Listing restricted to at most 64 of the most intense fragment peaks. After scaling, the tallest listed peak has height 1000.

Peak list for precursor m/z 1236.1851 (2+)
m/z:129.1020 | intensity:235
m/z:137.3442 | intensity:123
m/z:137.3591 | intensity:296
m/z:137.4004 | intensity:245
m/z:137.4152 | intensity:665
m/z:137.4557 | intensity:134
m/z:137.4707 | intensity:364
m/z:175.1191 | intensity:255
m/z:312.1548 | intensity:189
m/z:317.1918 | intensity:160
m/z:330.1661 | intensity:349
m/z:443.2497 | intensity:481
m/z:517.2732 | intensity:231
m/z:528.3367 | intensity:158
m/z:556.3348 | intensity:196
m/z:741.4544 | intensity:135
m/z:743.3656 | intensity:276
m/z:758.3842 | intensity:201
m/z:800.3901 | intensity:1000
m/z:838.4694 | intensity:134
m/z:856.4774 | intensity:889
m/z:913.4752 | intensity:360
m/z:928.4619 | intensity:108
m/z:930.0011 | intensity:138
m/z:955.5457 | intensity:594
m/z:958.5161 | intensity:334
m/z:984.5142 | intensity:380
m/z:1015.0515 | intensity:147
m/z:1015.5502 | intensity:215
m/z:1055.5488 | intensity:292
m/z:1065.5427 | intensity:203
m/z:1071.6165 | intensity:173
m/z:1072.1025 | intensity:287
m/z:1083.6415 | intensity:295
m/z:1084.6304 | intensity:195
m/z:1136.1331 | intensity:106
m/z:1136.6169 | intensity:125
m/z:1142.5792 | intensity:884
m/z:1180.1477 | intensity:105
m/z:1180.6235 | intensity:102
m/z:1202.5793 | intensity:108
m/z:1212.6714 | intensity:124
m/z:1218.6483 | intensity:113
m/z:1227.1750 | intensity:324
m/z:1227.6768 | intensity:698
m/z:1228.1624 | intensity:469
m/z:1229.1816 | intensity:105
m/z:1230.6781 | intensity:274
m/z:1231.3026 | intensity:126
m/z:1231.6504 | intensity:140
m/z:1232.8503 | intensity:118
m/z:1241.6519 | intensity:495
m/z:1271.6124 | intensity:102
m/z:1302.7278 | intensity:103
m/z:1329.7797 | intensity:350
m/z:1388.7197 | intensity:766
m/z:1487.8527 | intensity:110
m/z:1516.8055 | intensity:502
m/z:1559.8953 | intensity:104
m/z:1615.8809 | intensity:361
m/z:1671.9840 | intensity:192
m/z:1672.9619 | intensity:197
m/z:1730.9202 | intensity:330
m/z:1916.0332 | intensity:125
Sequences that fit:
#1 LSELLGKDVKFVSAAIGPEAEAAR - near certain, 99%
Molecular formula: C110H183N29O35; Monoisotopic mass: 2470.3431 Da; Intensity explained: 68%; Bonds covered: 18 of 23; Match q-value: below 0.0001; Protein: Phosphoglycerate kinase (pgk, B2UKW8); Location: 80-103; Protein's organism: Akkermansia muciniphila; Measured neutral mass: 2470.356 Da
Labelled peaks:
m/z:129.1020 | intensity:235 | annotation:unassigned
m/z:137.3442 | intensity:123 | annotation:unassigned
m/z:137.3591 | intensity:296 | annotation:unassigned
m/z:137.4004 | intensity:245 | annotation:unassigned
m/z:137.4152 | intensity:665 | annotation:unassigned
m/z:137.4557 | intensity:134 | annotation:unassigned
m/z:137.4707 | intensity:364 | annotation:unassigned
m/z:175.1191 | intensity:255 | annotation:y1
m/z:312.1548 | intensity:189 | annotation:b3-H2O
m/z:317.1918 | intensity:160 | annotation:y3
m/z:330.1661 | intensity:349 | annotation:b3
m/z:443.2497 | intensity:481 | annotation:b4
m/z:517.2732 | intensity:231 | annotation:y5
m/z:528.3367 | intensity:158 | annotation:a5
m/z:556.3348 | intensity:196 | annotation:b5
m/z:741.4544 | intensity:135 | annotation:b7
m/z:743.3656 | intensity:276 | annotation:y7
m/z:758.3842 | intensity:201 | annotation:unassigned
m/z:800.3901 | intensity:1000 | annotation:y8
m/z:838.4694 | intensity:134 | annotation:b8-H2O
m/z:856.4774 | intensity:889 | annotation:b8
m/z:913.4752 | intensity:360 | annotation:y9
m/z:928.4619 | intensity:108 | annotation:unassigned
m/z:930.0011 | intensity:138 | annotation:y18++
m/z:955.5457 | intensity:594 | annotation:b9
m/z:958.5161 | intensity:334 | annotation:y19++
m/z:984.5142 | intensity:380 | annotation:y10
m/z:1015.0515 | intensity:147 | annotation:y20++
m/z:1015.5502 | intensity:215 | annotation:y20++ M+1
m/z:1055.5488 | intensity:292 | annotation:y11
m/z:1065.5427 | intensity:203 | annotation:unassigned
m/z:1071.6165 | intensity:173 | annotation:unassigned
m/z:1072.1025 | intensity:287 | annotation:unassigned
m/z:1083.6415 | intensity:295 | annotation:b10
m/z:1084.6304 | intensity:195 | annotation:unassigned
m/z:1136.1331 | intensity:106 | annotation:unassigned
m/z:1136.6169 | intensity:125 | annotation:unassigned
m/z:1142.5792 | intensity:884 | annotation:y12
m/z:1180.1477 | intensity:105 | annotation:unassigned
m/z:1180.6235 | intensity:102 | annotation:unassigned
m/z:1202.5793 | intensity:108 | annotation:unassigned
m/z:1212.6714 | intensity:124 | annotation:unassigned
m/z:1218.6483 | intensity:113 | annotation:unassigned
m/z:1227.1750 | intensity:324 | annotation:prec-H2O++
m/z:1227.6768 | intensity:698 | annotation:prec-NH3++
m/z:1228.1624 | intensity:469 | annotation:unassigned
m/z:1229.1816 | intensity:105 | annotation:unassigned
m/z:1230.6781 | intensity:274 | annotation:unassigned
m/z:1231.3026 | intensity:126 | annotation:unassigned
m/z:1231.6504 | intensity:140 | annotation:unassigned
m/z:1232.8503 | intensity:118 | annotation:unassigned
m/z:1241.6519 | intensity:495 | annotation:y13
m/z:1271.6124 | intensity:102 | annotation:unassigned
m/z:1302.7278 | intensity:103 | annotation:unassigned
m/z:1329.7797 | intensity:350 | annotation:b12
m/z:1388.7197 | intensity:766 | annotation:y14
m/z:1487.8527 | intensity:110 | annotation:b14
m/z:1516.8055 | intensity:502 | annotation:y15
m/z:1559.8953 | intensity:104 | annotation:unassigned
m/z:1615.8809 | intensity:361 | annotation:y16
m/z:1671.9840 | intensity:192 | annotation:b16
m/z:1672.9619 | intensity:197 | annotation:unassigned
m/z:1730.9202 | intensity:330 | annotation:y17
m/z:1916.0332 | intensity:125 | annotation:y19

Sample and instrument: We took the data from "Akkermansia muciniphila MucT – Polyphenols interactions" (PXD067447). Species: Akkermansia muciniphila ATCC BAA-835. Sample details: strain: MucT (ATCC BAA-835); material: cells; medium: basal medium; treatment: vehicle control; time: 21 h. The proteins underwent trypsin digestion. Tandem mass spectra were obtained on Orbitrap Exploris 480 by means of HCD fragmentation.